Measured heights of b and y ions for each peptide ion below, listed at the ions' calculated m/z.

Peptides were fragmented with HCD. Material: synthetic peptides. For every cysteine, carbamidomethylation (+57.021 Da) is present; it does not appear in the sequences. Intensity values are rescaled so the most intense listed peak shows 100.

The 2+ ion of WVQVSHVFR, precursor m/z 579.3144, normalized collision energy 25
<pre>
175.119 (5%) [y1]
286.155 (34%) [b2]
322.187 (7%) [y2]
372.711 (1%) [y6++]
414.214 (27%) [b3]
421.256 (5%) [y3]
436.741 (40%) [y7++]
486.275 (20%) [y8++]
513.282 (6%) [b4]
558.315 (12%) [y4]
600.314 (2%) [b5]
645.347 (41%) [y5]
737.373 (3%) [b6]
744.415 (40%) [y6]
836.441 (3%) [b7]
872.474 (100%) [y7]
971.542 (11%) [y8]
983.510 (2%) [b8]
</pre>

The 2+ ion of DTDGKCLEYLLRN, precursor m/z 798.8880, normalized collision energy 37
<pre>
133.061 (12%) [y1]
217.082 (19%) [b2]
289.162 (17%) [y2]
332.109 (7%) [b3]
389.130 (6%) [b4]
402.246 (23%) [y3]
515.330 (24%) [y4]
517.225 (5%) [b5]
604.826 (3%) [y9++]
633.337 (7%) [y10++]
677.256 (15%) [b6]
678.393 (50%) [y5]
690.851 (3%) [y11++]
732.861 (4%) [b12++]
807.436 (52%) [y6]
920.520 (60%) [y7]
1080.551 (100%) [y8]
1208.646 (6%) [y9]
1265.667 (10%) [y10]
</pre>

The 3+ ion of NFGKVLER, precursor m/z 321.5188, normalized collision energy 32
<pre>
175.119 (53%) [y1]
209.126 (4%) [y3++]
304.162 (100%) [y2]
322.708 (5%) [y5++]
351.219 (16%) [y6++]
417.246 (86%) [y3]
424.753 (2%) [y7++]
516.314 (91%) [y4]
644.409 (5%) [y5]
701.430 (10%) [y6]
</pre>

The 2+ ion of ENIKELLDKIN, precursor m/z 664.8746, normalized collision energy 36
<pre>
133.061 (37%) [y1]
244.093 (100%) [b2]
246.145 (36%) [y2]
374.240 (23%) [y3]
489.267 (23%) [y4]
614.314 (12%) [b5]
727.398 (38%) [b6]
955.509 (33%) [b8]
972.572 (17%) [y8]
</pre>

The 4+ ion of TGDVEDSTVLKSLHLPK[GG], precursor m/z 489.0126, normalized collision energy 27
<pre>
131.081 (35%) [y1++]
159.076 (61%) [b2]
179.608 (4%) [y2++]
236.150 (2%) [y3++]
261.156 (14%) [y1]
274.103 (83%) [b3]
304.679 (1%) [y4++]
358.208 (100%) [y2]
373.172 (14%) [b4]
446.270 (1%) [y11+++]
468.785 (6%) [y7++]
471.293 (11%) [y3]
494.919 (11%) [b14+++]
502.214 (6%) [b5]
525.327 (7%) [y8++]
527.626 (5%) [y13+++]
532.614 (4%) [b15+++]
560.649 (12%) [y14+++]
574.861 (6%) [y9++]
598.991 (7%) [y15+++]
616.804 (2%) [b12++]
617.241 (7%) [b6]
625.385 (5%) [y10++]
668.901 (13%) [y11++]
726.414 (38%) [y12++]
741.875 (19%) [b14++]
790.936 (69%) [y13++]
808.468 (7%) [y6]
840.470 (8%) [y14++]
897.983 (4%) [y15++]
936.562 (5%) [y7]
1049.647 (3%) [y8]
</pre>